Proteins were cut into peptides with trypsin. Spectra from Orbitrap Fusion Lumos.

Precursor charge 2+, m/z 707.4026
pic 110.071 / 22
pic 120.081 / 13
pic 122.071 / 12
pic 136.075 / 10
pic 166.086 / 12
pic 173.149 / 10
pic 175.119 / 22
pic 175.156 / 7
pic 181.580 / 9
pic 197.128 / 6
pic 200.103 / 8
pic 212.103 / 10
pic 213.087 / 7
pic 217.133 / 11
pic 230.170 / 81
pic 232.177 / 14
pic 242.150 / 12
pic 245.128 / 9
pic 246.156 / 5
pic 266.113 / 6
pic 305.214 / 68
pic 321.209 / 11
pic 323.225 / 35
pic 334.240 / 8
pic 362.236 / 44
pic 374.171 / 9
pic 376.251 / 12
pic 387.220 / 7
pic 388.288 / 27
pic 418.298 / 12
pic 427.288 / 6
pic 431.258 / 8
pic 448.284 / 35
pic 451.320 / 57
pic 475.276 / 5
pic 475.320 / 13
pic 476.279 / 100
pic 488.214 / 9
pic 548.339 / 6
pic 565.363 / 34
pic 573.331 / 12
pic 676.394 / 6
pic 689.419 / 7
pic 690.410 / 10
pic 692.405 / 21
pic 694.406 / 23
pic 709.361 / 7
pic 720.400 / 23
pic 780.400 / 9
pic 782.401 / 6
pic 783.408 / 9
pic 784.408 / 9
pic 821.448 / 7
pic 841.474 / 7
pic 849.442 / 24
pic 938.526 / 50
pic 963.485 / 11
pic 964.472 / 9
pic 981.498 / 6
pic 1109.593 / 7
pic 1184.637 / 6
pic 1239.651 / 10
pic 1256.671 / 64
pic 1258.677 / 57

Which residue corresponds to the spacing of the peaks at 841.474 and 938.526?
Measured gap 97.052 versus residue mass 97.053: a match to proline (P).

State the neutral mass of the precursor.
Multiplying (m/z − 1.00728) by 2 gives a neutral mass of 1412.791 Da.

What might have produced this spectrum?
[+304.2071]-GNPFENK[+304.2071]
Conf.: 0.99
Other candidates: none found

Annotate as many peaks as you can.
120.081 = imm. F, 305.214 = whole tag, 334.240 = a1, 362.236 = b1, 374.171 = int PFE, 448.284 = a2, 451.320 = y1, 476.279 = b2, 488.214 = int NPFE, 548.339 = y2-17, 565.363 = y2, 573.331 = b3, 676.394 = y3-18, 692.405 = a4, 694.406 = y3, 720.400 = b4, 821.448 = a5, 841.474 = y4, 849.442 = b5, 938.526 = y5, 963.485 = b6

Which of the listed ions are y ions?
y1, y2, y3, y4 and y5.